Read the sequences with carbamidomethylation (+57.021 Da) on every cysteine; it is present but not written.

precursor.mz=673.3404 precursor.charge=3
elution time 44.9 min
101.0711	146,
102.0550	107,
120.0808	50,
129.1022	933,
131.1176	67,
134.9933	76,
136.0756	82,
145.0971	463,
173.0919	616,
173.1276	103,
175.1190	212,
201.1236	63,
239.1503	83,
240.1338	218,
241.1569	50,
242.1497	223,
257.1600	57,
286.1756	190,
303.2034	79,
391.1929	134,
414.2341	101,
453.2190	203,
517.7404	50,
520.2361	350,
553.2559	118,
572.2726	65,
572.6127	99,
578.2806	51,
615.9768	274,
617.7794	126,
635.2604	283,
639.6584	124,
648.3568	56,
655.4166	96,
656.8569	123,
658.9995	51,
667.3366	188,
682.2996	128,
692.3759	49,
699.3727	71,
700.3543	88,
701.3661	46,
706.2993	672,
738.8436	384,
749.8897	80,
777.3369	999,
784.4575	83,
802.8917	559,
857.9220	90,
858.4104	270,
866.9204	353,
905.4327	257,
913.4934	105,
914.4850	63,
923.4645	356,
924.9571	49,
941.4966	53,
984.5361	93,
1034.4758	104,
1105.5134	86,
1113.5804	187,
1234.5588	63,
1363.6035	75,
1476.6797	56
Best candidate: TALQKLEEAEKAADESER, 0.99
Mods: none | Calculated mass: 2016.9964 Da | Mass error: +1.5 ppm | Matched intensity: 79% | Cleavages seen: 17 of 17 | Measured neutral mass: 2016.999 Da | Residues whose order the peaks leave open: none
Ions assigned: {"immonium Q": 101.0711, "immonium E": 102.0550, "a2": 145.0971, "b2": 173.0919, "y1": 175.1190, "internal LQ": 242.1497, "internal QK": 257.1600, "b3": 286.1756, "y3": 391.1929, "b4": 414.2341, "y8^2": 453.2190, "y9^2": 517.7404, "y4": 520.2361, "y10^2": 553.2559, "y15^3": 578.2806, "y16^3": 615.9768, "y11^2": 617.7794, "y5": 635.2604, "y17^3": 639.6584, "b6": 655.4166, "b12^2": 656.8569, "p-18^3": 667.3366, "y12^2": 682.2996, "b13^2": 692.3759, "y6": 706.2993, "y13^2": 738.8436, "b14^2": 749.8897, "y7": 777.3369, "b7": 784.4575, "y14^2": 802.8917, "b16^2": 857.9220, "y15-17^2": 858.4104, "y15^2": 866.9204, "y8": 905.4327, "b8": 913.4934, "y16^2": 923.4645, "b9": 984.5361, "y9": 1034.4758, "y10": 1105.5134, "b10": 1113.5804, "y11": 1234.5588, "y12": 1363.6035, "y13": 1476.6797}

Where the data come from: Organism(s): Homo sapiens. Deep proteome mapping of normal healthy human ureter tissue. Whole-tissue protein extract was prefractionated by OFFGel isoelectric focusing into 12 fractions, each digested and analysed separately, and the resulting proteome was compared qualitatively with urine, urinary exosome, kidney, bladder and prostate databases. Sample conditions: run type: fraction series; material: ureter tissue; clinical group: healthy; extract: whole tissue protein extract, OFFGel isoelectric focusing prefractionation, tryptic digest; method: Q Exactive, 120 min reversed-phase gradient, DDA; fraction: OFFGel fraction 2. How were the ions fragmented? By HCD.